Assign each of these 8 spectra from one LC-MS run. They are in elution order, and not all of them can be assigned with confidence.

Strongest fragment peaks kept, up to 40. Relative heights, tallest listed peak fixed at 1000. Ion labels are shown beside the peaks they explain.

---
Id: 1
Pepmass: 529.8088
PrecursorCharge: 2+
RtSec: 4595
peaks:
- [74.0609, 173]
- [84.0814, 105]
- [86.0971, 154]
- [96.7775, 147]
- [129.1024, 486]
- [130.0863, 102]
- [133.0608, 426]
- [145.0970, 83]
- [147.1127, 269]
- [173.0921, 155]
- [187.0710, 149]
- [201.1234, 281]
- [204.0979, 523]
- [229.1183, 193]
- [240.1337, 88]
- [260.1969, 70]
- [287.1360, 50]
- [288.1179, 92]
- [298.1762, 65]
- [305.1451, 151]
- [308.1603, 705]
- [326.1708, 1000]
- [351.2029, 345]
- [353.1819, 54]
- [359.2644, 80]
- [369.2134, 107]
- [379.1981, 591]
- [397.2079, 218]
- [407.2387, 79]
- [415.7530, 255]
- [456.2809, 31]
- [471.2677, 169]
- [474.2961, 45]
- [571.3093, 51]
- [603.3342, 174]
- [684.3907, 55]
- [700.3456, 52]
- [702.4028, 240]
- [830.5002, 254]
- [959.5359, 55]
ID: none found

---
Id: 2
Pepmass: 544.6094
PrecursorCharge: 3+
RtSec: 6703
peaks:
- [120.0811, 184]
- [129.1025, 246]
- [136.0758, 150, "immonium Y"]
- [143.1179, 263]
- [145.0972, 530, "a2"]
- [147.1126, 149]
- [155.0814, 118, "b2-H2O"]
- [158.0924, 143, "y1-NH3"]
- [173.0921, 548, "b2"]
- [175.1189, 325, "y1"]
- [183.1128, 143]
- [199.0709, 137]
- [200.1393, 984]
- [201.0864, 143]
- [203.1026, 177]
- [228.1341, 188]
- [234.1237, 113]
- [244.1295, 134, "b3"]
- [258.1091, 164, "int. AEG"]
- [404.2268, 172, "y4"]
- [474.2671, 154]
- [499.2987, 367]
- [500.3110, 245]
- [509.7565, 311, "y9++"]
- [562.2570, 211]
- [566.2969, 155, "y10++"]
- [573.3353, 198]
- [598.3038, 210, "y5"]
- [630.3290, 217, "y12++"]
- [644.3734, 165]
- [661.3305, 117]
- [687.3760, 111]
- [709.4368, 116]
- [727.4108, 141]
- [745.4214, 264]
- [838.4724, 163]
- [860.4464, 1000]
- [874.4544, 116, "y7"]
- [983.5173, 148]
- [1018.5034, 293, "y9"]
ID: TAAEGAIGSYIH[Carbamidomethyl]TGAR
Confidence: highly likely, 90%
Competing matches: -
Precursor mass error: +0.0 ppm
Residues the ladder does not order: T1-A2, G5-A6, G8-S9, Y10-I11, T13-A15

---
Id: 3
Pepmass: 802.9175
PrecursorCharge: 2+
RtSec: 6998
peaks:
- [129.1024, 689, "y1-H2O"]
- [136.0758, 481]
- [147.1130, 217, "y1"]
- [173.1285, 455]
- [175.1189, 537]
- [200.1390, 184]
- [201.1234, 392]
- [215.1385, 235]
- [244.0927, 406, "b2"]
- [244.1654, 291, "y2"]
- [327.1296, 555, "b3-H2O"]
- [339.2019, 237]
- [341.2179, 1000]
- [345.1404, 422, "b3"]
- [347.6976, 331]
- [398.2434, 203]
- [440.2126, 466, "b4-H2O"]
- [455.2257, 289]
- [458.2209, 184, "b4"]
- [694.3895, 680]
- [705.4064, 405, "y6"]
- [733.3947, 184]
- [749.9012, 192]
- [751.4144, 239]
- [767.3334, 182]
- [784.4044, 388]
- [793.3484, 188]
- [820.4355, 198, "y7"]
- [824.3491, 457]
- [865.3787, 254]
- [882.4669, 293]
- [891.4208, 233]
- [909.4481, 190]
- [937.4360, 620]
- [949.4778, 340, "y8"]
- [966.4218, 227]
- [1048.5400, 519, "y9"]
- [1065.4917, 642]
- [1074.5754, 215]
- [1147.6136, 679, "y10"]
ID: DQTIVVEDPIH[Carbamidomethyl]GPK
Confidence: more likely than not, 70%
Competing matches: -

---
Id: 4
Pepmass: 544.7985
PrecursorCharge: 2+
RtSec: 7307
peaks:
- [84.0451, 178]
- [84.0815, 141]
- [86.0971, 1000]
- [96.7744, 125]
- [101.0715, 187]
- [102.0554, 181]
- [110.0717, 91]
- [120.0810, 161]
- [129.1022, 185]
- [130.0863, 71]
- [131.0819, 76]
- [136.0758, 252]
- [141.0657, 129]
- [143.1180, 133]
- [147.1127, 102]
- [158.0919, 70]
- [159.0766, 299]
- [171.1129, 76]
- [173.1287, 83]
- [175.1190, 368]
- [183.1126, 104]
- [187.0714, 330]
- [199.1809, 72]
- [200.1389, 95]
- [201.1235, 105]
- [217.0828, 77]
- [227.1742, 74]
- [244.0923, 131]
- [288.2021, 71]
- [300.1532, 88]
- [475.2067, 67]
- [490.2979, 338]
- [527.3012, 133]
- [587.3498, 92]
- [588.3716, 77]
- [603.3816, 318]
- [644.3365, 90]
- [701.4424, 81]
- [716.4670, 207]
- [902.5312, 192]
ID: no confident match

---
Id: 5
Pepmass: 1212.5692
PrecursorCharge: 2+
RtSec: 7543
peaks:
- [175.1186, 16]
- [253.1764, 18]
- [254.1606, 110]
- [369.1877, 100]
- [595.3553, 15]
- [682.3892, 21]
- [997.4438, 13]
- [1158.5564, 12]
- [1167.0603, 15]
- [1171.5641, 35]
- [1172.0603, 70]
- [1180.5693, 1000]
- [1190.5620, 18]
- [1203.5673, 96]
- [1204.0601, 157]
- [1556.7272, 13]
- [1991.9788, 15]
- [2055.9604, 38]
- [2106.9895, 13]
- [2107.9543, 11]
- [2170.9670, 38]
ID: unknown

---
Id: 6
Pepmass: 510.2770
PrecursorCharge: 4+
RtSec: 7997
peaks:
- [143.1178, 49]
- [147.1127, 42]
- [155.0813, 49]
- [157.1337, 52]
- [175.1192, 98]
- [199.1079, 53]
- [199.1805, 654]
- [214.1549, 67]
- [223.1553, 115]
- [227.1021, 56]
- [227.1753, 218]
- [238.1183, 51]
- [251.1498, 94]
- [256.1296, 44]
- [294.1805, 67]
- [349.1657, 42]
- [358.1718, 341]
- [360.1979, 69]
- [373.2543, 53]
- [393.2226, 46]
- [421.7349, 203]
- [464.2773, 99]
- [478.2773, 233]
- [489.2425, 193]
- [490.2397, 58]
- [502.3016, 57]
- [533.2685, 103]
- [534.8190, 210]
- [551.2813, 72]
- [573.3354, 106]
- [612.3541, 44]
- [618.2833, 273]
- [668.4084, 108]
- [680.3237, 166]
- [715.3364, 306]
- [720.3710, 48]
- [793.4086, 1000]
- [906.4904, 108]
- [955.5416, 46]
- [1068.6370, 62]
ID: unassigned

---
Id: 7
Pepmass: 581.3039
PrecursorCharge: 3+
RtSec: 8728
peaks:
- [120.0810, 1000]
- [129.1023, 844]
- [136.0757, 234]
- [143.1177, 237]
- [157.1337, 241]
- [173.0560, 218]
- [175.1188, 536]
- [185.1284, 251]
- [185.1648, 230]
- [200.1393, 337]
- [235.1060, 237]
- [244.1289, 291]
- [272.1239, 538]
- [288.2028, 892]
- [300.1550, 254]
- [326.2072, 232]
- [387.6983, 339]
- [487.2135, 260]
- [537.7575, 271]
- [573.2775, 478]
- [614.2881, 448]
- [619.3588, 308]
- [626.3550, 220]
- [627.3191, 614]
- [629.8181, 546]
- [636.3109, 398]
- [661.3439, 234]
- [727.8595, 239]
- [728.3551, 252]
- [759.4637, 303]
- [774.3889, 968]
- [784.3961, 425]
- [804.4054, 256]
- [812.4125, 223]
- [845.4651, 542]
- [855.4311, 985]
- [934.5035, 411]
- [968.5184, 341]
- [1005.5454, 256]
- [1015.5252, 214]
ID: no reliable match

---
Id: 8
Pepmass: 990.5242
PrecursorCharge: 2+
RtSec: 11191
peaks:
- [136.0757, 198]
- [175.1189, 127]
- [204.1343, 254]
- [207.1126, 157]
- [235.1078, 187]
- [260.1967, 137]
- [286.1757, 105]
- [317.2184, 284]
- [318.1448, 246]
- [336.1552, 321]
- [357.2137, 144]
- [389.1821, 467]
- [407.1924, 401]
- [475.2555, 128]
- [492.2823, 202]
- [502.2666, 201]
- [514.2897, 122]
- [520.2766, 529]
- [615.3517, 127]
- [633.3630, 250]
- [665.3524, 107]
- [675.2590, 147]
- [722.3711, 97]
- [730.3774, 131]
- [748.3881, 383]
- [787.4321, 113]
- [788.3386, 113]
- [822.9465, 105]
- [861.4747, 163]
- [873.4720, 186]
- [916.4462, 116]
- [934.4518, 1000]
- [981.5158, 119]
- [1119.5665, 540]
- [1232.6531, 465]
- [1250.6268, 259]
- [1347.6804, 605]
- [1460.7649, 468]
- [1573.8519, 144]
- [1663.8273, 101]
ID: no reliable match

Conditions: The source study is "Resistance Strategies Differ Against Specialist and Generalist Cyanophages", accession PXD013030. Enzyme: trypsin. Setup: Q Exactive, HCD.